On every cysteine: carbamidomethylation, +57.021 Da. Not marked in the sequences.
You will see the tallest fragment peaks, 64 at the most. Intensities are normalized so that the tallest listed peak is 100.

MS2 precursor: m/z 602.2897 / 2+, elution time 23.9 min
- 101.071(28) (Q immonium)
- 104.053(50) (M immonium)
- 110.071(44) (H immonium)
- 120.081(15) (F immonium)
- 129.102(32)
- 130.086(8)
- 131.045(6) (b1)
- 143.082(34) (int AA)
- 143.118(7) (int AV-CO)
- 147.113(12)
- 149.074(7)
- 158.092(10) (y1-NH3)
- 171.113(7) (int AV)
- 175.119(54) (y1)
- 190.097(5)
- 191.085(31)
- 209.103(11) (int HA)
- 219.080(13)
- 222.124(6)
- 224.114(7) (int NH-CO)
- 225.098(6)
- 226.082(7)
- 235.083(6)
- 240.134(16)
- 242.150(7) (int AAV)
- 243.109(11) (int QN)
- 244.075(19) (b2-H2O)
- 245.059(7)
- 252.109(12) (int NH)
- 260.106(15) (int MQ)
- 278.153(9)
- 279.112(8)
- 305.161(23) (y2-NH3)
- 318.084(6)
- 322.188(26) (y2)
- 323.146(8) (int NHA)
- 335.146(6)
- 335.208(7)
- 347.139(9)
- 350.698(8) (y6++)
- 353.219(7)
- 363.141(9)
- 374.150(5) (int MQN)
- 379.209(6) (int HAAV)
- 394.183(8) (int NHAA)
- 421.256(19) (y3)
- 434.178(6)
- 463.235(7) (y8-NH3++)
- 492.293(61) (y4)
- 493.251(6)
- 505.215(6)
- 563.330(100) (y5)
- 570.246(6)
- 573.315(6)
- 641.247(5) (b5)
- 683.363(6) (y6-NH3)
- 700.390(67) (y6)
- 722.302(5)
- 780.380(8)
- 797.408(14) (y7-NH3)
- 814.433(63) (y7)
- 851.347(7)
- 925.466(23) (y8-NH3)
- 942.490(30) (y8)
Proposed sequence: [Carbamyl]-SMQNHAAVFR
Certainty: secure
Modified residues: carbamylation on the N-terminus; Precursor mass error: +2.8 ppm; Share of listed intensity explained: 75%; Backbone bonds with an ion: 9 of 9; Protein's organism: Homo sapiens; Neutral mass: 1202.565 Da; Stretches of unproven order: none

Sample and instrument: The sample was taken from Homo sapiens. Experimental condition: clinical group: histologically normal; time: adult; material: CD4+ T cells; extract: basic reversed-phase peptide fractionation; method: basic reversed-phase fractionation, LTQ Orbitrap Velos; fraction: 02. Digestion of the proteins employed trypsin. The data were collected using HCD fragmentation.